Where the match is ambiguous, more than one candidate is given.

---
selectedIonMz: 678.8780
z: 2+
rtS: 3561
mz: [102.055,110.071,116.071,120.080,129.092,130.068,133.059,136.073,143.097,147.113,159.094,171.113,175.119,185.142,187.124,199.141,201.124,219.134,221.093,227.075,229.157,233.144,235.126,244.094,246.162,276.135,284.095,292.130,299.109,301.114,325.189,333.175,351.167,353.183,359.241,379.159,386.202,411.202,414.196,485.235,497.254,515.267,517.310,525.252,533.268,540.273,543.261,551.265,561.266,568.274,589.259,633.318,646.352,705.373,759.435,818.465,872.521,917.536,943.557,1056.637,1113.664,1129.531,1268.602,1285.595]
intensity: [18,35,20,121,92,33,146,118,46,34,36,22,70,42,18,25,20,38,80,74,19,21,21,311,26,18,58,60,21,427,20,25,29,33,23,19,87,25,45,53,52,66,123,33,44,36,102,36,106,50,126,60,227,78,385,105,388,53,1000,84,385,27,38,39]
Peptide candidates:
1. DQGIALLESAIAR (high)
Mods: none | Monoisotopic mass: 1355.7409 Da | Error: +0.4 ppm | Bonds covered: 9 of 12 | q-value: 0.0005 | Observed mass: 1355.741 Da | Order taken from the database: D1-Q2, S9-A10, I11-A12
Labelled peaks:
* 102.06 = immonium E
* 171.11 = GI internal
* 175.12 = y1+
* 244.09 = b2+
* 301.11 = b3+
* 359.24 = y3+
* 386.20 = a4+
* 414.20 = b4+
* 485.24 = b5+
* 517.31 = y5+
* 646.35 = y6+
* 759.44 = y7+
* 872.52 = y8+
* 943.56 = y9+
* 1056.64 = y10+
* 1113.66 = y11+

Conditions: Digest: trypsin.